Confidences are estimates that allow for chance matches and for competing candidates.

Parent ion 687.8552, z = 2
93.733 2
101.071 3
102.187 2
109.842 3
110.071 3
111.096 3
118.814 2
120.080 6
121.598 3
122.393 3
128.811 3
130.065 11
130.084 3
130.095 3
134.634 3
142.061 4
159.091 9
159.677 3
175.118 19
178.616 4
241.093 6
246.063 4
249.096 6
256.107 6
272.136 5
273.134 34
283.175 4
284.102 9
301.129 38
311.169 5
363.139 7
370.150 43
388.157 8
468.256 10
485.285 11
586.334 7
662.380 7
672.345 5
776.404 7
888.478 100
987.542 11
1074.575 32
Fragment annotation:
159.091,W immonium
175.118,y1
273.134,a2
284.102,b2-NH3
301.129,b2
370.150,b3-H2O
388.157,b3
662.380,y6
888.478,y8
987.542,y9
1074.575,y10
Best hit: NWSVPESLTSVR 90%
Calculated monoisotopic mass: 1373.6939 Da
Matched intensity: 67%
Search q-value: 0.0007
Observed mass: 1373.696 Da
Order taken from the database: N1-W2, P5-E6, S7-V11

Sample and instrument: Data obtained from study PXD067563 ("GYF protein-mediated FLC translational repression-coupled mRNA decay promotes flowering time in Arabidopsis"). The origin of the sample is Arabidopsis thaliana. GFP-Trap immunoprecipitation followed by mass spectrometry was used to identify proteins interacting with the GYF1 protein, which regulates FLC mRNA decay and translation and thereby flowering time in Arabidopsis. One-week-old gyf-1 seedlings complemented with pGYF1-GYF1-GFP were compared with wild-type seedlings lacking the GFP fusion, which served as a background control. Conditions of this sample: material: seedlings; time: 1 week old; genotype: wild type; treatment: GFP-Trap pull-down; extract: GFP-Trap immunoprecipitate, on-bead digest. The proteins were cleaved with trypsin. The fragmentation method was HCD, and the measurements were made on Orbitrap Eclipse.